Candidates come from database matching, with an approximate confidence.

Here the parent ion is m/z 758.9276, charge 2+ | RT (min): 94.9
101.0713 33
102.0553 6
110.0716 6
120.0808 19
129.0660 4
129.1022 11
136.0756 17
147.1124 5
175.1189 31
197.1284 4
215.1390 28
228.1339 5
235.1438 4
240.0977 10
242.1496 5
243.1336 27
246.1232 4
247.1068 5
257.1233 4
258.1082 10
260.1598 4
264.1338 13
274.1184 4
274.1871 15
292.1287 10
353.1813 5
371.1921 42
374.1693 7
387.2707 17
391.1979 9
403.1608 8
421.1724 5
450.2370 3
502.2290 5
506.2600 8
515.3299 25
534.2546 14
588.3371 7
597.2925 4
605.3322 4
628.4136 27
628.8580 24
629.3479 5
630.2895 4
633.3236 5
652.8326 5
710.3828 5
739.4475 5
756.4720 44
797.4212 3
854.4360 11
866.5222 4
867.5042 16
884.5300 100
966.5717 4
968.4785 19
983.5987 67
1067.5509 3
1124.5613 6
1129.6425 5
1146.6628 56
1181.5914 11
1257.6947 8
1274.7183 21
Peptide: LEQYVQQLQIVR (firm)
Modified residues: none; Molecular formula: C68H113N19O20; Error: -0.2 ppm; Intensity explained: 79%; Backbone bonds with an ion: 10 of 11; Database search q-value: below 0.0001; Organism: Mus musculus; Precursor neutral mass: 1515.841 Da; Order not shown by the fragments: L1-E2
Interpreted peaks: y1 (175.1189), y2 (274.1871), y3 (387.2707), y4 (515.3299), y5 (628.4136), y6 (756.4720), y7 (884.5300), y8 (983.5987), y9 (1146.6628), y10 (1274.7183), b2 (243.1336), b3 (371.1921), b4 (534.2546), b5 (633.3236), y6-NH3 (739.4475), y7-NH3 (867.5042), y8-NH3 (966.5717), y9-NH3 (1129.6425), y10-NH3 (1257.6947), y10-NH3²⁺ (629.3479), b3-H2O (353.1813), a2 (215.1390), a4 (506.2600), a5 (605.3322), int VQ (228.1339), int EQ-H2O (240.0977), int QL (242.1496), int QQ (257.1233), int EQ (258.1082), int QY-CO (264.1338), int QY (292.1287), int QYV (391.1979), int EQY-H2O (403.1608), int EQY (421.1724), Imm-Q (101.0713), Imm-E (102.0553), Imm-Y (136.0756)

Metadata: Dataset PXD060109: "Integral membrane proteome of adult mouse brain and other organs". Sampled organism(s): Mus musculus. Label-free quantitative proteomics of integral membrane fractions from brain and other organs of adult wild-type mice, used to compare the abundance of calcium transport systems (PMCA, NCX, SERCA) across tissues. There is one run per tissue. Sample details: genotype: wild type; material: intestine; extract: integral membrane fraction (carbonate-extracted); time: adult. The digesting enzyme was trypsin.